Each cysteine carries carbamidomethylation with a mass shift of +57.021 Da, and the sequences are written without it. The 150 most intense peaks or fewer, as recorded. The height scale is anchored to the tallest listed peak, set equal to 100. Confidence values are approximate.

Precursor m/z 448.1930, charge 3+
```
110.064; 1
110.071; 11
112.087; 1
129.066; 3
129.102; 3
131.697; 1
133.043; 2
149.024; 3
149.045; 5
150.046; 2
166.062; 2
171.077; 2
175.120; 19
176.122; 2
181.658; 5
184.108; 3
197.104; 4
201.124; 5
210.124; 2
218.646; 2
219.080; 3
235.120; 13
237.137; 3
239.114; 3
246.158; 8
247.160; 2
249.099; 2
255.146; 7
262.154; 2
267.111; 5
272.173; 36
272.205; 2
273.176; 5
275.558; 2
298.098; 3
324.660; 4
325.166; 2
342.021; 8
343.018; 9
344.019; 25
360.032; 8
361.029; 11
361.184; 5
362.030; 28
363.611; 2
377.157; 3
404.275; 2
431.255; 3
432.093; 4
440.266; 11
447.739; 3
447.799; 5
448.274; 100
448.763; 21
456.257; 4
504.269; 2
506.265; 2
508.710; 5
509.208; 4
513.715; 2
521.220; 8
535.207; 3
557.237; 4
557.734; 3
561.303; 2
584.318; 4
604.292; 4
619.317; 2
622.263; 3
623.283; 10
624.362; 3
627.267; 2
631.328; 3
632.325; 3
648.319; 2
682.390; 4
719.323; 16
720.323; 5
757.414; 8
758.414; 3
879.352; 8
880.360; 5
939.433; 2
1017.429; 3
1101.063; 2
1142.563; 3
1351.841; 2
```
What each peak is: 175.120 is y1; 361.184 is y3; 521.220 is y4; 622.263 is y5; 719.323 is y6; 879.352 is y7; 508.710 is y8++; 557.237 is y9++; 129.066 is b2; 627.267 is y11-H2O++; 110.071 is Imm-H; 112.087 is Imm-R-NH3; 133.043 is Imm-C(cam); 176.122 is y1 isotope; 509.208 is y8++ isotope; 557.734 is y9++ isotope; 720.323 is y6 isotope; 880.360 is y7 isotope
Top candidate: AGTPHCPTCGER
Assignment confidence: firm
Modifications: only the fixed ones; Elemental formula: C52H83N19O19S2; Calculated monoisotopic mass: 1341.5554 Da; Precursor error: +1.3 ppm; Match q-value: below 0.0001; Source protein: UvrABC system protein A (uvrA, P9WQK7); Residues: 116-127; Taxon: Mycobacterium tuberculosis; Residues whose order the peaks leave open: A1-G2, G10-E11

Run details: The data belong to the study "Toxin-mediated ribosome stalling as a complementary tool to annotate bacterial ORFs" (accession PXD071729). Taxon: Mycobacterium tuberculosis H37Rv. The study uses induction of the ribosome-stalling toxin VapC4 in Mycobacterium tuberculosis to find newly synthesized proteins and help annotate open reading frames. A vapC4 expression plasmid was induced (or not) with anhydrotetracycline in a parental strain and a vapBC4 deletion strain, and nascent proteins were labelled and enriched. Protein digestion was performed with trypsin. Source instrument: Orbitrap Eclipse.